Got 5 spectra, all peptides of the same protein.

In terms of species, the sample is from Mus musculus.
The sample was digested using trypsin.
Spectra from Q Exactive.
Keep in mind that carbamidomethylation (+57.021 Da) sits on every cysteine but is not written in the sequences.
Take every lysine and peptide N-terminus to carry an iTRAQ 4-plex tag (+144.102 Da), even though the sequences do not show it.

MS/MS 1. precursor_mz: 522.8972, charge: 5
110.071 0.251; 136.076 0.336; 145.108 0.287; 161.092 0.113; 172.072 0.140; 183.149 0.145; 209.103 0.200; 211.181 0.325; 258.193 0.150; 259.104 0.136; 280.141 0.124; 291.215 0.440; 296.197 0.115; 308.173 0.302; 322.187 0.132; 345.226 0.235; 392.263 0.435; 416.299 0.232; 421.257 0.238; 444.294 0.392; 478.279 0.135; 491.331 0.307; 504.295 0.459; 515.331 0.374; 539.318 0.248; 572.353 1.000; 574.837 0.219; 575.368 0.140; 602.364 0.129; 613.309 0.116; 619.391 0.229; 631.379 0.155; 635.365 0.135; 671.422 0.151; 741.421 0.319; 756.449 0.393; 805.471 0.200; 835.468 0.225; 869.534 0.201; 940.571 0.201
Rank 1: ISVAGVTSGNVGYLAHAIHQVTK [0.99]
Fragment matches:
- y1, 291.215
- y2, 392.263
- y3, 491.331
- y4, 619.391
- y5, 756.449
- y6, 869.534
- y7, 940.571
- y8 2+, 539.318
- y9 2+, 574.837
- y10 2+, 631.379
- y10 3+, 421.257
- y12 2+, 741.421
- b1, 258.193
- b2, 345.226
- b3, 444.294
- b4, 515.331
- b5, 572.353
- b6, 671.422
- y4-NH3, 602.364
- a3, 416.299
- int(GN), 172.072
- int(AH), 209.103
- int(SGN), 259.104
- int(AHA), 280.141
- int(LAH), 322.187
- int(IHQV), 478.279
- Imm-H, 110.071
- Imm-Y, 136.076
- whole tag, 145.108

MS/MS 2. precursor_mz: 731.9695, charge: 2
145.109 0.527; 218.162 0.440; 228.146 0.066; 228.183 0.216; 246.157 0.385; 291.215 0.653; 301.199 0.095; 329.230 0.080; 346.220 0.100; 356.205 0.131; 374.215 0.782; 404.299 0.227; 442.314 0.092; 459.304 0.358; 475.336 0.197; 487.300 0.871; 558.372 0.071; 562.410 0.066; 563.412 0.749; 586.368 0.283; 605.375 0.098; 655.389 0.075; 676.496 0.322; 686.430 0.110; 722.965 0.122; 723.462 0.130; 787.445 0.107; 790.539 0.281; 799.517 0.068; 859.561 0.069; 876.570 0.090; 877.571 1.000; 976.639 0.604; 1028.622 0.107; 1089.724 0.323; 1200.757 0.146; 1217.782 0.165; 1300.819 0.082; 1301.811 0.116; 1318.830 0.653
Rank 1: TQLVSNLKK [0.99]
Fragment matches:
- y1, 291.215
- y2, 563.412
- y3, 676.496
- y4, 790.539
- y5, 877.571
- y6, 976.639
- y7, 1089.724
- y8, 1217.782
- b1, 246.157
- b2, 374.215
- b3, 487.300
- b4, 586.368
- b6, 787.445
- y5-H2O, 859.561
- y8-NH3, 1200.757
- b2-H2O, 356.205
- b5-H2O, 655.389
- a1, 218.162
- a2, 346.220
- a3, 459.304
- a4, 558.372
- precursor-H2O 2+, 722.965
- precursor-NH3 2+, 723.462
- whole tag, 145.109

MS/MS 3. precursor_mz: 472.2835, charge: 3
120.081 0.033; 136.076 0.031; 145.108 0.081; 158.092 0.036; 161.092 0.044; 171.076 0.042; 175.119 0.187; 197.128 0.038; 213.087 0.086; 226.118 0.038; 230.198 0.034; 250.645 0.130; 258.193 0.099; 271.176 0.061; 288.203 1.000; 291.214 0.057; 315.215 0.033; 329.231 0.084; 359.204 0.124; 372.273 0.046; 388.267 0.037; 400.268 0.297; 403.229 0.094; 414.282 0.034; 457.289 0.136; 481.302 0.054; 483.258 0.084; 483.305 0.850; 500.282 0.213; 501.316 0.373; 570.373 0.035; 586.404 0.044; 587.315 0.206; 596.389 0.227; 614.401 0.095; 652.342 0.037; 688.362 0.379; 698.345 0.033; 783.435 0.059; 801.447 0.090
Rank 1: IAATILTSPDLR [0.99]
Fragment matches:
- y1, 175.119
- y2, 288.203
- y3, 403.229
- y4, 500.282
- y4 2+, 250.645
- y5, 587.315
- y6, 688.362
- y7, 801.447
- b1, 258.193
- b2, 329.231
- b3, 400.268
- b4, 501.316
- b5, 614.401
- y1-NH3, 158.092
- y2-NH3, 271.176
- y4-NH3, 483.258
- y7-H2O, 783.435
- b4-H2O, 483.305
- b5-H2O, 596.389
- a1, 230.198
- a3, 372.273
- a5, 586.404
- int(PD), 213.087
- whole tag, 145.108

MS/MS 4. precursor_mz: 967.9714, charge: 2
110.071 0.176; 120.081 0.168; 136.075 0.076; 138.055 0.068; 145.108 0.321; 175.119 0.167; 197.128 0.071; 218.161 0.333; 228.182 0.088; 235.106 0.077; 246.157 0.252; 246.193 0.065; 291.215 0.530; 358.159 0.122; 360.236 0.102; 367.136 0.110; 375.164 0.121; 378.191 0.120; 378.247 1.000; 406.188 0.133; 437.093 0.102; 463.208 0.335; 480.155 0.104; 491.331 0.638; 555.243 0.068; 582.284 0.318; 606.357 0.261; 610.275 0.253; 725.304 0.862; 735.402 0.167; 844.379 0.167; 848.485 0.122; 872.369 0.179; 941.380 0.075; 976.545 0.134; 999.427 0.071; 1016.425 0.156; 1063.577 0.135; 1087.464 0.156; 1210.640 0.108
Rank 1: TCGFDFSGALEDISK [0.99]
Fragment matches:
- y1, 291.215
- y2, 378.247
- y3, 491.331
- y4, 606.357
- y5, 735.402
- y6, 848.485
- y8, 976.545
- y9, 1063.577
- y10, 1210.640
- b1, 246.157
- b2, 406.188
- b3, 463.208
- b4, 610.275
- b5, 725.304
- b6, 872.369
- b8, 1016.425
- b9, 1087.464
- y2-H2O, 360.236
- a1, 218.161
- a2, 378.191
- a4, 582.284
- a6, 844.379
- int(FS), 235.106
- int(LED), 358.159
- int(CGFD), 480.155
- Imm-F, 120.081
- whole tag, 145.108

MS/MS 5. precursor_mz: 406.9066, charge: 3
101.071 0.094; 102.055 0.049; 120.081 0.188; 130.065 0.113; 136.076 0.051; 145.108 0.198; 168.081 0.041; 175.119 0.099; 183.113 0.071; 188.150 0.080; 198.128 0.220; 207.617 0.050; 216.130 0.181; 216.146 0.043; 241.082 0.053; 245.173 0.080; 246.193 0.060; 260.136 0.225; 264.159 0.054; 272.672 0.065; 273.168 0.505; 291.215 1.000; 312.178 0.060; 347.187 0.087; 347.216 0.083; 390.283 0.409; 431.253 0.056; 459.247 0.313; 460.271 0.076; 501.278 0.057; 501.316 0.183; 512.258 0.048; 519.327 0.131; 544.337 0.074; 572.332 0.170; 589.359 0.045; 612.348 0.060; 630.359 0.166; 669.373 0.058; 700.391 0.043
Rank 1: QWLQEVK [0.99]
Fragment matches:
- y1, 291.215
- y2, 390.283
- y3, 519.327
- b1, 273.168
- b2, 459.247
- b3, 572.332
- b4, 700.391
- y3-H2O, 501.316
- y4-NH3, 630.359
- a1, 245.173
- a2, 431.253
- a3, 544.337
- Imm-Q, 101.071
- Imm-E, 102.055
- whole tag, 145.108

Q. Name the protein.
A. Aspartate aminotransferase, mitochondrial (Got2, P05202).

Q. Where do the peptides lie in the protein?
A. TCGFDFSGALEDISK (186-200), IAATILTSPDLR (326-337), QWLQEVK (339-345), TQLVSNLKK (356-364), ISVAGVTSGNVGYLAHAIHQVTK (408-430).

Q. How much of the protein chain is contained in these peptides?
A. The coverage comes to 66 of 430 residues, or 15%.